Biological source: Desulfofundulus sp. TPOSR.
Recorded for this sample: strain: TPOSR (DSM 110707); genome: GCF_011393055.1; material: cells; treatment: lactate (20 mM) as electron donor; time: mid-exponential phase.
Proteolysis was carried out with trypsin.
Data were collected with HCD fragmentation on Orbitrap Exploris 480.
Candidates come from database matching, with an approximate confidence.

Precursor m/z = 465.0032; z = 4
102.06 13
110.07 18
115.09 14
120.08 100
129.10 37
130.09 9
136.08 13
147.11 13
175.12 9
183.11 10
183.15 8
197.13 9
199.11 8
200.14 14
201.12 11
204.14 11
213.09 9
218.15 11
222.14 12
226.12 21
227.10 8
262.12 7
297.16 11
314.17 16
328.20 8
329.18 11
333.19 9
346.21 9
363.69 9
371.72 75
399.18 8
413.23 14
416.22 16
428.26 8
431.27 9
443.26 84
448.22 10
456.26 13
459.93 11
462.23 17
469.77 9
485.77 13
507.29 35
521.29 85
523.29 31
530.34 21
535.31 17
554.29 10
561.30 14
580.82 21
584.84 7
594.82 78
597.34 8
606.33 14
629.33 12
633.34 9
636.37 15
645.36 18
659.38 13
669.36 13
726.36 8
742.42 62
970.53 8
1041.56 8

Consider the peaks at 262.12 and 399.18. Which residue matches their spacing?
Difference 137.06, in line with histidine (H) (residue mass 137.06).

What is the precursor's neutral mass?
Neutral mass = 4 × (m/z − 1.00728) = 1855.984 Da.

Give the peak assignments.
120.08: imm F
521.29: b8^2
443.26: y4
594.82: b9^2
129.10: y1-18
226.12: int(PQ)
110.07: imm H
416.22: b6^2
200.14: y2-18
102.06: imm E
136.08: imm Y
669.36: y6
147.11: y1
222.14: y4^2
297.16: int(PQA)
218.15: y2
201.12: y2-17
329.18: y3-17
554.29: y5-18
130.09: y1-17
346.21: y3
227.10: int(PE)
1041.56: b8
199.11: int(PE-28)
328.20: y3-18
399.18: b3
262.12: b2

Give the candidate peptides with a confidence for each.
{"FNHLYRPIFPEPQAK": "very strong"}
Probably mixed in: QVVVDIPDVAGRK, 3+, precursor 465.94. Ions: y4 431.27, y5 530.34, y7 742.42, y9 970.53